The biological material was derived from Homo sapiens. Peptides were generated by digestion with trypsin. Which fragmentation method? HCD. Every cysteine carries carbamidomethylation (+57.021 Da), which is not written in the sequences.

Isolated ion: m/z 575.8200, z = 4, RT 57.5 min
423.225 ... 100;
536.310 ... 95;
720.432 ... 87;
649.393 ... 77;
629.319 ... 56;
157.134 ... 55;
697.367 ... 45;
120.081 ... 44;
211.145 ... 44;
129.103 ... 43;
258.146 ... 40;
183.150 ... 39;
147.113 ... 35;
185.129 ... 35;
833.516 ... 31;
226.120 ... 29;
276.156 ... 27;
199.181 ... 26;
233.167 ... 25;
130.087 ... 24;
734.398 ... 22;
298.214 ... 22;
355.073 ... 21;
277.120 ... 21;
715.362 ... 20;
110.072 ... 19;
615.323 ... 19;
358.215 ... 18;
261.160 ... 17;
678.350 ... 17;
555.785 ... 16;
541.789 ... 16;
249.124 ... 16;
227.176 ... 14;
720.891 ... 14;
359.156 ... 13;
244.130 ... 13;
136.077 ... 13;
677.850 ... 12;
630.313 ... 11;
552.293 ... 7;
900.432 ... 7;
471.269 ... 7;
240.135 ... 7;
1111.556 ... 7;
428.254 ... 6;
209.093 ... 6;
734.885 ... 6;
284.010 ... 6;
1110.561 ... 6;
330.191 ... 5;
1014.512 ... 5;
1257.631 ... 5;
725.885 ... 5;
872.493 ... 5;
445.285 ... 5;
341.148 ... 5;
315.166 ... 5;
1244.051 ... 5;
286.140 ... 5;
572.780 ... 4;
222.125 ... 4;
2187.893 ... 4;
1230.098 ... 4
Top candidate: DKDAIYGHPLFPLLALIFEK
Est. probability: 90%
Modifications: none
Precursor error: -4.7 ppm
Matched intensity: 82%
Measured neutral mass: 2299.251 Da
Residues the ladder does not order: D1-K2, A4-H8, P9-L10
Interpreted peaks:
147.113 y1
276.156 y2
423.225 y3
536.310 y4
649.393 y5
720.432 y6
833.516 y7
244.130 b2
359.156 b3
900.432 b8
1110.561 b10
555.785 b10^2
1257.631 b11
629.319 b11^2
677.850 b12^2
129.103 y1-H2O
130.087 y1-NH3
258.146 y2-H2O
226.120 b2-H2O
341.148 b3-H2O
157.134 internal AI-CO
183.150 internal PL-CO
185.129 internal AI
199.181 internal LL-CO
211.145 internal PL
227.176 internal LL
233.167 internal LF-CO
249.124 internal FE-CO
261.160 internal LF
277.120 internal FE
298.214 internal LLA
315.166 internal KDA
358.215 internal PLF
428.254 internal KDAI
445.285 internal ALIF
110.072 immonium H
120.081 immonium F
136.077 immonium Y
678.350 b12^2 13C
1111.556 b10 13C